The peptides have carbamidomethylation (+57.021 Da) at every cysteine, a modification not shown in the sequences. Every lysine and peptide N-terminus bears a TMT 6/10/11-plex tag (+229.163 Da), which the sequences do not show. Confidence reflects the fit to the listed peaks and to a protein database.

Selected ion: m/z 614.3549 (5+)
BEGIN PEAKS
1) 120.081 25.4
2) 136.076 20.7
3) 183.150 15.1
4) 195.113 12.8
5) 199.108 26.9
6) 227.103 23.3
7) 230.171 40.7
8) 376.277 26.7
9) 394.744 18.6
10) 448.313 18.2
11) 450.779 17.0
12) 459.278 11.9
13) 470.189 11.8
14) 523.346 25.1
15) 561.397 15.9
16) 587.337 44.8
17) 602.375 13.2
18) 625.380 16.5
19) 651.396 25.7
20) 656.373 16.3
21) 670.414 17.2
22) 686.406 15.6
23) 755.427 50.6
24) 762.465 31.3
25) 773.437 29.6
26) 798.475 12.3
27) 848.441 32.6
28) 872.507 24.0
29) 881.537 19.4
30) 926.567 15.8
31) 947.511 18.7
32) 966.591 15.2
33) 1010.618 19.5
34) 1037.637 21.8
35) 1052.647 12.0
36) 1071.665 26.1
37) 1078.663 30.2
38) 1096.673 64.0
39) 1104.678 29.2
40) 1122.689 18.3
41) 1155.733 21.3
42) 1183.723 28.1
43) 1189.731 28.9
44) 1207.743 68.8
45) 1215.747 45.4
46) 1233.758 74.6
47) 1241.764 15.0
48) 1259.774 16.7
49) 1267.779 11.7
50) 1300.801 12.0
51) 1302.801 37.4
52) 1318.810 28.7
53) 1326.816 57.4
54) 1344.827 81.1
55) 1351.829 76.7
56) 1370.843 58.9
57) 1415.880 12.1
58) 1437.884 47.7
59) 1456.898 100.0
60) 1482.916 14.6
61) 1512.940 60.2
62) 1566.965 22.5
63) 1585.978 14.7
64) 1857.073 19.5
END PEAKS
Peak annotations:
- y1, 376.277
- y2, 523.346
- y3, 670.414
- y4, 798.475
- y5, 1155.733
- y6, 1302.801
- y7, 1415.880
- y8, 1512.940
- y12, 1857.073
- b2, 459.278
- b3, 587.337
- b4, 686.406
- b5, 773.437
- b6, 872.507
- b5-H2O, 755.427
- int. PEGGE, 470.189
- Imm-F, 120.081
- whole tag, 230.171
Candidate: QTQVSVLPEGGETPLFKQFFK
Estimated confidence: very strong, 99%
Molecular formula: C135[13C]12H230N29[15N]3O38 | Intensity explained: 26% | Bond coverage: 14 of 20 | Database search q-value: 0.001 | Neutral mass: 3066.738 Da | Order not fixed by the main ion series: Q1-T2, L7-E9, G10-T13

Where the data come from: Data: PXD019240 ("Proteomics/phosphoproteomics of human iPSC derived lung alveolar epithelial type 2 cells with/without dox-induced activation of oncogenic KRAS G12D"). Organism(s): Homo sapiens. Cleaved with trypsin. Mass spectrometer used: Q Exactive HF-X. The peak lists were processed by MaxQuant, which moves fragments of known charge to their 1+ m/z.